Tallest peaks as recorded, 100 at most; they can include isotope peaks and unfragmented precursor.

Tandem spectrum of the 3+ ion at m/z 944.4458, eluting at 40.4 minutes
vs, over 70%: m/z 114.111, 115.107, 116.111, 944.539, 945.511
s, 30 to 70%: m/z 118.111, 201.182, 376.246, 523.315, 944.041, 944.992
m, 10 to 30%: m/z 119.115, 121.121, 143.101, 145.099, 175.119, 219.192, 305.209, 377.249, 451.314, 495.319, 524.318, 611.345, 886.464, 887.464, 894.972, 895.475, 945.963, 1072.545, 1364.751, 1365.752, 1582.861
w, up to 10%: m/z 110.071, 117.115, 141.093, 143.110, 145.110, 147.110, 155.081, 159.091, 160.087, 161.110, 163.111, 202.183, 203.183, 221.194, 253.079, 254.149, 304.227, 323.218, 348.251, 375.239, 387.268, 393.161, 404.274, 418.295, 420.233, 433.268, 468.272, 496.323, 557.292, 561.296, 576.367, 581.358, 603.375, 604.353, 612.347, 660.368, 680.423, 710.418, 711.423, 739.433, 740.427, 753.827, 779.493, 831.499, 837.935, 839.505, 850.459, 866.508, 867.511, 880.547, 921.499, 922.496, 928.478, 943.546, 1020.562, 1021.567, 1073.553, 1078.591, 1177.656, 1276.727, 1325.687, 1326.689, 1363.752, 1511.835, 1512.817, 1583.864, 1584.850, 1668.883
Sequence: [+304.2054]-N[+0.9840]HNTM[+15.9949]GTADQDPGVWPEVGEISR - 85%
Modifications: an iTRAQ 8-plex tag on the N-terminus, deamidation on N1 and oxidation on M5
Chemical formula: C112[13C]7H183N34[15N]O43S
Theoretical neutral mass: 2830.3135 Da
Explained intensity: 29%
Bond coverage: 9 of 22
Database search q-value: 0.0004
Species: Penaeus vannamei
Stretches of unproven order: N3-D11, P12-V14, P16-E17, G19-E20, I21-S22
Peaks accounted for: 110.071 imm H, 114.111 tag reporter, 115.107 tag reporter, 116.111 tag reporter, 117.115 tag reporter, 118.111 tag reporter, 119.115 tag reporter, 121.121 tag reporter, 159.091 imm W, 175.119 y1, 375.239 y3, 420.233 b1, 557.292 b2, 561.296 y5, 660.368 y6, 753.827 b11²⁺, 886.464 y8, 887.464 y8+i, 1072.545 y9, 1073.553 y9+i, 1325.687 y12, 1326.689 y12+i

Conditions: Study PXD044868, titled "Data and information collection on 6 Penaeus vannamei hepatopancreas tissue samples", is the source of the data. The sample derives from Penaeus vannamei. Conditions of this sample: material: hepatopancreas; treatment: white spot syndrome virus infection; time: 12 h post infection. Peptides were generated by digestion with trypsin. The measurements were made on Q Exactive HF.